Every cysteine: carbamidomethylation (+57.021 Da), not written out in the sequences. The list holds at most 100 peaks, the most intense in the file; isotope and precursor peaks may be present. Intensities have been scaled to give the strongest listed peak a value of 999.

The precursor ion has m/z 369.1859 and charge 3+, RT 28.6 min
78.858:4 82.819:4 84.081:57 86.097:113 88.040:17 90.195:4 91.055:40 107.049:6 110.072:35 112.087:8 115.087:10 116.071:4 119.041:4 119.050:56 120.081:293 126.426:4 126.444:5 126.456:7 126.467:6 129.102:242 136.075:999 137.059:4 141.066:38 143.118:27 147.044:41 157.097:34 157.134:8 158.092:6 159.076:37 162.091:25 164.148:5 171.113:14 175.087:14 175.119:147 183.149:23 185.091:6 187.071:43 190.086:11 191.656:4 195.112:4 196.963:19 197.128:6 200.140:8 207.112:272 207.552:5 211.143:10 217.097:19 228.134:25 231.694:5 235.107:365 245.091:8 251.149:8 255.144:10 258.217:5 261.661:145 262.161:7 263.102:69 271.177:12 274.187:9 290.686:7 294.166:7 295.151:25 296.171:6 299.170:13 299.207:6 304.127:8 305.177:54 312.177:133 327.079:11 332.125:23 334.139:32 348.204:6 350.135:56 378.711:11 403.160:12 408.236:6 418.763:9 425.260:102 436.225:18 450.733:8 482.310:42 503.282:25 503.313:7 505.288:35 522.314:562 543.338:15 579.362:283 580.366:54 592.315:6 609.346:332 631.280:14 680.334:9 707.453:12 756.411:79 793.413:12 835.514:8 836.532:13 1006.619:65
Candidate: YADFSPLHR [very high, 99%]
Mods: none
Mass error: +0.6 ppm
Bond coverage: 7 of 8
Taxon: Sordaria macrospora
Observed mass: 1104.536 Da
Residues whose order the peaks leave open: Y1-A2
Annotated peaks:
136.075: imm(Y)
522.314: y4
235.107: b2
609.346: y5
120.081: imm(F)
207.112: a2
175.119: y1
261.661: y4^2+
312.177: y2
86.097: imm(L/I)
425.260: y3
756.411: y6
263.102: int. DF
350.135: b3
305.177: y5^2+
187.071: int. AD
159.076: int. AD-28
110.072: imm(H)
505.288: y4-17
157.097: int. SP-28
334.139: int. ADF
295.151: y2-17
183.149: int. PL-28
332.125: b3-18
217.097: b2-18
436.225: y7^2+
88.040: imm(D)
378.711: y6^2+
211.143: int. PL
112.087: imm(R-17)
251.149: int. LH
262.161: y4^2+ iso1
294.166: y2-18
185.091: int. SP
296.171: y5-18^2+
408.236: y3-17
592.315: y5-17
348.204: int. PLH
158.092: y1-17

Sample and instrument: The sample material stems from Sordaria macrospora. Conditions of this sample: strain: R19027 (wild type); genotype: wild type; genome: PRJNA391581; material: mycelium; time: 7 days; medium: BMM liquid medium; method: trypsin digestion, pH 8. Protein digestion was performed with trypsin.